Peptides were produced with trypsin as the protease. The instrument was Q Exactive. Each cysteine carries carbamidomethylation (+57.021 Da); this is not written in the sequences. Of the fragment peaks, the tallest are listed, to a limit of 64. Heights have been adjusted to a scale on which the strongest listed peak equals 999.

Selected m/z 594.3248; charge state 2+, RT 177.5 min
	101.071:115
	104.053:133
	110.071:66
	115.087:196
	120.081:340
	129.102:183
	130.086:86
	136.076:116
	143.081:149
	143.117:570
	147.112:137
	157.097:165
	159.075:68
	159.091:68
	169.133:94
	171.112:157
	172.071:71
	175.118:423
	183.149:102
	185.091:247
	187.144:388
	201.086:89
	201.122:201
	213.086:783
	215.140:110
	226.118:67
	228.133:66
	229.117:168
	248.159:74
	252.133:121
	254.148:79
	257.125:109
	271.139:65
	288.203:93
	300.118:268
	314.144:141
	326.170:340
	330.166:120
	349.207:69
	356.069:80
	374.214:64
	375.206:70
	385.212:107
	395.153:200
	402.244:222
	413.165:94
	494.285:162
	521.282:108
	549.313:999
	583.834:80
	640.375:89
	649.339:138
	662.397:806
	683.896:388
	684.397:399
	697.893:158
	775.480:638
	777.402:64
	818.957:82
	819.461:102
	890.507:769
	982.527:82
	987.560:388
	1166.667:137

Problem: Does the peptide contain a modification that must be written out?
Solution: Affirmative: acetylation on the N-terminus.

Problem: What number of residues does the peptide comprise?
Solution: A total of 10 residues.

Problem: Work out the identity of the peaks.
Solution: 175.12 (y1) | 288.20 (y2) | 402.24 (y3) | 549.31 (y4) | 662.40 (y5) | 775.48 (y6) | 890.51 (y7) | 987.56 (y8) | 494.29 (y8^2) | 201.09 (b2) | 413.17 (b4) | 395.15 (b4-18) | 157.10 (SP-28 internal) | 185.09 (SP internal) | 201.12 (DL-28 internal) | 213.09 (PD internal) | 228.13 (NL internal) | 229.12 (DL internal) | 300.12 (SPD internal) | 326.17 (PDL internal) | 120.08 (imm(F))

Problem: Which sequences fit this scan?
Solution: (ac)-ASPDLLFNLR
Reliability: 0.99

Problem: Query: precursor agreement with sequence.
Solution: The calculated m/z equals 594.3246; accordingly, the error equals +0.4 ppm.